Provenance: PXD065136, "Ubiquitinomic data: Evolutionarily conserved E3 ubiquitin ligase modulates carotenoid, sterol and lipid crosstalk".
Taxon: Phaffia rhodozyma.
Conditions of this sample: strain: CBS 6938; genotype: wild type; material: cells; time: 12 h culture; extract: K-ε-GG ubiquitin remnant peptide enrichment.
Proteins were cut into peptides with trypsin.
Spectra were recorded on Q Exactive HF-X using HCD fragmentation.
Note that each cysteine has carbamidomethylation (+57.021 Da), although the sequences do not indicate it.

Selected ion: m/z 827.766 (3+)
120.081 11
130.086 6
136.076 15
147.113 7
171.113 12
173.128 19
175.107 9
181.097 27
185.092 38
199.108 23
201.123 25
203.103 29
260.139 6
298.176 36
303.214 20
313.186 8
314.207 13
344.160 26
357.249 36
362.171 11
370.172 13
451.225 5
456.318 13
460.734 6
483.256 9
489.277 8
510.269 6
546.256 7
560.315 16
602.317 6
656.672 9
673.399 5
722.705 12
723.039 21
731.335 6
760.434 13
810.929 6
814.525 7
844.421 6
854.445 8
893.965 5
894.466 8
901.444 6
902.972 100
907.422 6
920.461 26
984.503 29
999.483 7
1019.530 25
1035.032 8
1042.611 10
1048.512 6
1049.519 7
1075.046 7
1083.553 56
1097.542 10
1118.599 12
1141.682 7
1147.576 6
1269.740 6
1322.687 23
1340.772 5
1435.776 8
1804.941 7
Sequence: TTIPTYPSGQIGFVVCSLAADRK
Confidence in the match: very high, 99%
Modified residues: only the fixed ones
Molecular formula: C110H177N29O34S
Matched intensity: 80%
Bond coverage: 18 of 22
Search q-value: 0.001
Order taken from the database: G9-Q10, G12-F13, A20-D21
Assignments:
y17 2+ 902.972
y20 2+ 1083.553
b2-H2O 185.092
b3-H2O 298.176
y18 2+ 984.503
b2 203.103
PT-H2O internal 181.097
y8 920.461
PTY-H2O internal 344.160
SL internal 201.123
y9 1019.530
y12 1322.687
PT internal 199.108
y20 3+ M+1 723.039
y2 303.214
SL-CO internal 173.128
y5 560.315
immonium Y 136.076
y7 760.434
PSGQ internal 370.172
y10 1118.599
IG internal 171.113
y20 3+ 722.705
PTY internal 362.171
immonium F 120.081
a2 175.107
PSGQI internal 483.256
y17-NH3 2+ 894.466
y13 1435.776
y19 2+ 1035.032
y16 2+ 854.445
y4 489.277
y17 1804.941
y1 147.113
PTYPS internal 546.256
y20-NH3 2+ 1075.046
y1-NH3 130.086
y8 2+ 460.734
y9 2+ 510.269
y15 2+ 810.929
y6 673.399
y17-H2O 2+ 893.965